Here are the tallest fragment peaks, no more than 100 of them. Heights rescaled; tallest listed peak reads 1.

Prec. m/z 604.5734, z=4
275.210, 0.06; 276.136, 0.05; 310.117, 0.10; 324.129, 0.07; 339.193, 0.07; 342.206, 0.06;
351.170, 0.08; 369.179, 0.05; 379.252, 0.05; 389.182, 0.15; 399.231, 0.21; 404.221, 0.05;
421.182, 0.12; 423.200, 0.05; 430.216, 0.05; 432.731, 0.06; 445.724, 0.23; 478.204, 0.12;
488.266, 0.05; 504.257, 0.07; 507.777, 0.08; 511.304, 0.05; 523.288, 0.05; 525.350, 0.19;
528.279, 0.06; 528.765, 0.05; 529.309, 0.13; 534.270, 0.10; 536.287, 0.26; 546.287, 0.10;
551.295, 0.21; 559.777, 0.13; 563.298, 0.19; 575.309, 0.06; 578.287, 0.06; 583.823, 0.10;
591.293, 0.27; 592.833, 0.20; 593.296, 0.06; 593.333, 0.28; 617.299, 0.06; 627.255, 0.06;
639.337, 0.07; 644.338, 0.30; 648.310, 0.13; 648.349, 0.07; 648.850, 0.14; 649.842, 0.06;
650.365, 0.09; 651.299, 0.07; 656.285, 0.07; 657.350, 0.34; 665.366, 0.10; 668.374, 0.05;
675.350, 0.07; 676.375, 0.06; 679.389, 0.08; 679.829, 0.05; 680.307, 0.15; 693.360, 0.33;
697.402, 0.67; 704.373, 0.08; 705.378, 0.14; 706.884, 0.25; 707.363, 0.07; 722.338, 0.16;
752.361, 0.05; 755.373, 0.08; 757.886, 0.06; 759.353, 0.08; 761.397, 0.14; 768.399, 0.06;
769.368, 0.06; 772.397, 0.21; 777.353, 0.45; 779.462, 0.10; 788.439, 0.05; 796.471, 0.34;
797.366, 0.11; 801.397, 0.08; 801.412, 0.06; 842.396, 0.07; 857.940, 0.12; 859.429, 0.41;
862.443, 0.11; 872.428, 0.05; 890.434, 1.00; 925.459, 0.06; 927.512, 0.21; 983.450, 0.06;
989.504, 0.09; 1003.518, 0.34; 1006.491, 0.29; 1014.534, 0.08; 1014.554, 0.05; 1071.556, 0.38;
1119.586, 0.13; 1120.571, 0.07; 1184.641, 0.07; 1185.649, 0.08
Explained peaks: y2 +KK at 275.210, y4 +HL at 525.350, y6 +GN[+0.9840] at 697.402, y7 +V at 796.471, y8 +M at 927.512, y9 +S at 1014.534, y9(2+) at 507.777, y10 +G at 1071.556, y10(2+) at 536.287, y11 +L at 1184.641, y11(2+) at 592.833, y12(2+) +E at 657.350, y13(2+) +V at 706.884, b5 at 534.270, b6 +G at 591.293, b7 +I at 704.373, b8 +G at 761.397, b9 +E at 890.434, b9(2+) at 445.724, b10 +I at 1003.518, y11-H2O(2+) at 583.823, y12-H2O(2+) at 648.349, b9-H2O at 872.428, b16-H2O(2+) at 801.397, a6 at 563.298, a9 at 862.443, int GN[+0.9840]H at 310.117, int GHE at 324.129, int EIV at 342.206, int PGHE at 421.182, int GN[+0.9840]HL at 423.200, int PGHEG at 478.204, y11(2+) 13C at 593.333, y11 13C at 1185.649
Candidate: IPGHEGIGEIVELGSMVGN[+0.9840]HLKK (almost certain)
Modified residues: deamidation on N19
Chemical formula: C106H175N29O33S
Calculated mass: 2414.2628 Da
Cleavages seen: 15 of 22
Order not fixed by the main ion series: I1-E5, G18-N19, H20-L21

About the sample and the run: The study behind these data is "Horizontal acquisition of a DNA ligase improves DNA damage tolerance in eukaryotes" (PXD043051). This sample is of Adineta vaga origin. Sample details: material: whole animal soluble protein extract. The digest was prepared with trypsin. Instrument for these spectra: timsTOF Pro.